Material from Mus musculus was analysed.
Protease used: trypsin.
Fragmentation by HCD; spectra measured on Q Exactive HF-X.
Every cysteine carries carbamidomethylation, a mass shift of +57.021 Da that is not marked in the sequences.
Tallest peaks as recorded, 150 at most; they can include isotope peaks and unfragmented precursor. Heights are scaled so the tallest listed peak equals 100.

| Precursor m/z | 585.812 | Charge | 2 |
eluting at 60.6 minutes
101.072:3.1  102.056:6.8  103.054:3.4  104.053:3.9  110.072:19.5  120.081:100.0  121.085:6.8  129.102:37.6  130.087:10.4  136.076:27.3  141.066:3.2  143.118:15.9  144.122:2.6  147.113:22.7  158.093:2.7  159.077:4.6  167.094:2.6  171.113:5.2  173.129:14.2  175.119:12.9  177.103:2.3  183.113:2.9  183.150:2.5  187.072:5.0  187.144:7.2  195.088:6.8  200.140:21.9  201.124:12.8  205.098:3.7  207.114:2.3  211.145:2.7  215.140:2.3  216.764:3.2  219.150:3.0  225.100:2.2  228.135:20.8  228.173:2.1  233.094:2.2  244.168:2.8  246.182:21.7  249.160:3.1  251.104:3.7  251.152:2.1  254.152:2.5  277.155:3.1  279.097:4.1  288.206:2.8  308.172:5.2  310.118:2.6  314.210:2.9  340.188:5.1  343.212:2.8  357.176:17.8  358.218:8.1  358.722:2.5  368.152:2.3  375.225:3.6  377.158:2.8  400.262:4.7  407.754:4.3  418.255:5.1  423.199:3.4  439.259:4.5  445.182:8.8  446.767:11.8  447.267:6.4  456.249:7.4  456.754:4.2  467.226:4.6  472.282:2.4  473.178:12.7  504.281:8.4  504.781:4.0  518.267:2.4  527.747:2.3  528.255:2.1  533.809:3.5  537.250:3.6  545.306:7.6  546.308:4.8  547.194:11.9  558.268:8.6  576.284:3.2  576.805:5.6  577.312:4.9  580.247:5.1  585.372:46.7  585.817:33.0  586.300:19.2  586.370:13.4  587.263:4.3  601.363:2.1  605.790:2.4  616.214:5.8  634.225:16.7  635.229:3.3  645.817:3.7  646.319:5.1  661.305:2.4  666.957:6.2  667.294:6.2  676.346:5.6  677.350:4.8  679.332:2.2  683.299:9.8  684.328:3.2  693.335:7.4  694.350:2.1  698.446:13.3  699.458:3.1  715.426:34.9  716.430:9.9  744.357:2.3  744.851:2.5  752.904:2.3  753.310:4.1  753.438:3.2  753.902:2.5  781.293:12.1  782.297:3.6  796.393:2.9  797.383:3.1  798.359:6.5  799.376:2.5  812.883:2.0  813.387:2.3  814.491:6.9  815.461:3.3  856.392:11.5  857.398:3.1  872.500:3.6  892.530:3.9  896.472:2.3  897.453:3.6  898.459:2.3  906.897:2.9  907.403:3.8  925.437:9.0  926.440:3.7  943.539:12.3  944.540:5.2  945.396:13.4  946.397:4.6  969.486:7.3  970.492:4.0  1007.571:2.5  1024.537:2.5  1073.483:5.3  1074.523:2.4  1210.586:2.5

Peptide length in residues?
Peptide length = 10 residues.

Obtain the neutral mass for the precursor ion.
It comes to 1169.609 Da, via (m/z − 1.00728) × 2.

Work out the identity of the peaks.
- 147.113: y1 +K
- 246.182: y2 +V
- 375.225: y3 +E
- 698.446: y6 +LPI
- 418.255: y7^2+ +H
- 892.530: y8 +G
- 446.767: y8^2+
- 504.281: y9^2+ +D
- 279.097: b2 +YD
- 473.178: b4 +GH
- 796.393: b7 +LPI
- 925.437: b8 +E
- 129.102: y1-H2O
- 130.087: y1-NH3
- 228.173: y2-H2O
- 251.104: a2
- 445.182: a4
- 897.453: a8
- 576.805: prec-H2O^2+
- 308.172: GHL internal
- 340.188: PIE internal
- 423.199: DGHL internal
- 439.259: PIEV internal
- 102.056: E immonium
- 110.072: H immonium
- 136.076: Y immonium
- 447.267: y8^2+ isotope
- 504.781: y9^2+ isotope
- 898.459: a8 isotope
- 926.440: b8 isotope

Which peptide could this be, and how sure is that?
YDGHLPIEVK
Estimated confidence: very strong, 99%
Probably mixed in: NIEVPFKPAR, 2+, precursor 585.84. Ions: y1 175.119, b2 228.135, y3 343.212, b3 357.176, b4 456.249, y6 715.426, y7 814.491, y8 943.539